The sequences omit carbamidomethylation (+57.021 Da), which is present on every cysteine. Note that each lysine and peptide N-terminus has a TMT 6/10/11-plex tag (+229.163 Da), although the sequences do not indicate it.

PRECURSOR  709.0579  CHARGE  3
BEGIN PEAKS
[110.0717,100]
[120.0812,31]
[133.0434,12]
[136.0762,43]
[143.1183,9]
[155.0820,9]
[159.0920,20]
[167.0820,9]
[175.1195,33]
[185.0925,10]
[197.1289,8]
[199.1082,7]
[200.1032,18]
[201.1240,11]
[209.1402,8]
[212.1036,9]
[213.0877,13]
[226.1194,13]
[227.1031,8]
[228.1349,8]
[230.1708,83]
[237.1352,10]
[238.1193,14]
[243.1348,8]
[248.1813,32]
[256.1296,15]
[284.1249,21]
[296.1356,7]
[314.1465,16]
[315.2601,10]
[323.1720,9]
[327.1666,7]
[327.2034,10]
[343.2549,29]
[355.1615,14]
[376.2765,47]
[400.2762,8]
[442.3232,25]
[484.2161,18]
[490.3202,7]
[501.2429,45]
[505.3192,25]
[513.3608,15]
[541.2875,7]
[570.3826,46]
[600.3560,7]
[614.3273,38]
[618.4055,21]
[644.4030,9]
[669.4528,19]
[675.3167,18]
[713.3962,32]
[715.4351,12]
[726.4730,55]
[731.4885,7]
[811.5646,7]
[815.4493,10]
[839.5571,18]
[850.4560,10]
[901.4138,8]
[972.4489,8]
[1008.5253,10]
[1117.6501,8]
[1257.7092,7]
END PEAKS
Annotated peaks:
| m/z | ion |
|---|---|
| 175.1195 | y1 +R |
| 501.2429 | y4 +PND |
| 614.3273 | y5 +I |
| 713.3962 | y6 +V |
| 850.4560 | y7 +H |
| 1008.5253 | y9 +GT |
| 343.2549 | b1 +L |
| 442.3232 | b2 +V |
| 570.3826 | b3 +Q |
| 669.4528 | b4 +V |
| 726.4730 | b5 +G |
| 839.5571 | b6 +I |
| 1117.6501 | b8 +YN(deam) |
| 484.2161 | y4-NH3 |
| 1257.7092 | b10-H2O |
| 315.2601 | a1 |
| 811.5646 | a6 |
| 209.1402 | internal-HV-CO |
| 212.1036 | internal-PN |
| 228.1349 | internal-VQ |
| 237.1352 | internal-HV |
| 296.1356 | internal-GTH |
| 327.2034 | internal-VQV |
| 110.0717 | Imm-H |
| 136.0762 | Imm-Y |
| 230.1708 | whole tag |
Putative IDs:
1. LVQVGIYN(deam)GTHVIPNDR | 99%
Chemical formula: C92[13C]4H154N25[15N]O28; Calculated mass: 2124.1530 Da; Mass error: -0.6 ppm; Intensity explained: 57%; Bonds covered: 12 of 16; Species: Mus musculus; Stretches of unproven order: Y7-N8, G9-T10, P14-D16

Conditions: Source species: Mus musculus. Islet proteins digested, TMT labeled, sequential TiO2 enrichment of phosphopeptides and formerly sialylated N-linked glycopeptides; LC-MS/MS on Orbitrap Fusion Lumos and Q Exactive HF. The sample: strain: C57BL/6J; material: pancreatic islets.